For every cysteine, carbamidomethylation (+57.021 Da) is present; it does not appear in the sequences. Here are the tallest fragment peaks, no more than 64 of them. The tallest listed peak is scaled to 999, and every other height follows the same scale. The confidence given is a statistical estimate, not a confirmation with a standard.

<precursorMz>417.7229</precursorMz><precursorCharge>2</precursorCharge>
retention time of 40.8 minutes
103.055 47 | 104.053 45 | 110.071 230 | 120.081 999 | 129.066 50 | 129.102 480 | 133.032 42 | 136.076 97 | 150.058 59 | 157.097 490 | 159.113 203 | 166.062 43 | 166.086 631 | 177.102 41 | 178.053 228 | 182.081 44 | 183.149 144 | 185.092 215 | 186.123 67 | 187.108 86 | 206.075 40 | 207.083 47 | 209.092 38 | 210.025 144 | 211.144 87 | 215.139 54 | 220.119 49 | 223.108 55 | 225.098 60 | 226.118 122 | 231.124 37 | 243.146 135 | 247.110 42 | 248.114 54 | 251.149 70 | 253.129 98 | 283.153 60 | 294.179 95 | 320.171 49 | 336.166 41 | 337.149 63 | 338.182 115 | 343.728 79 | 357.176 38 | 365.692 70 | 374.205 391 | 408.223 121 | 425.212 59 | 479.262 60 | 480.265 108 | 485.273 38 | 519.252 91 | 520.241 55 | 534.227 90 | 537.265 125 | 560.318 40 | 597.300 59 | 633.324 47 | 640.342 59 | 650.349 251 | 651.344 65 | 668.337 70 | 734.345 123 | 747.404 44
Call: SPLENKF
Match confidence: confident, 99%
Modifications: none
Chemical formula: C38H59N9O12
Precursor mass error: +3.5 ppm
Matched intensity: 52%
From protein: Actin-related protein 2/3 complex subunit 1A (ARPC1A, Q92747)
Protein positions: 105-111
Precursor neutral mass: 833.431 Da
Residues the ladder does not order: none
Peak annotations: 120.08 -> imm(F) | 157.10 -> a2+ | 166.09 -> y1+ | 183.15 -> internal-PL-CO | 185.09 -> b2+ | 211.14 -> internal-PL | 243.15 -> internal-NK | 294.18 -> y2+ | 357.18 -> internal-LEN | 365.69 -> y6-NH3++ | 374.21 -> y6++ | 408.22 -> y3+ | 485.27 -> internal-LENK | 519.25 -> y4-H2O+ | 520.24 -> y4-NH3+ | 537.27 -> y4+ | 633.32 -> y5-NH3+ | 650.35 -> y5+ | 651.34 -> b6-H2O+ | 747.40 -> y6+

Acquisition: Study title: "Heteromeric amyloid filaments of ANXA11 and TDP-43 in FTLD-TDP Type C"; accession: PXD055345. Sampled organism(s): Homo sapiens. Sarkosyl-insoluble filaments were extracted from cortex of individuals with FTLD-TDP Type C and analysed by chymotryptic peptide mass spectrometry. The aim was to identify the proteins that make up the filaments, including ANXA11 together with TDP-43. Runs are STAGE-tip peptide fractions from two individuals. Conditions of this sample: material: prefrontal cortex, sarkosyl-insoluble filament extract; clinical group: FTLD-TDP type C; extract: sarkosyl-insoluble, chymotrypsin digest; fraction: 2. Digestion of the proteins employed chymotrypsin. These are HCD spectra acquired on Q Exactive Plus.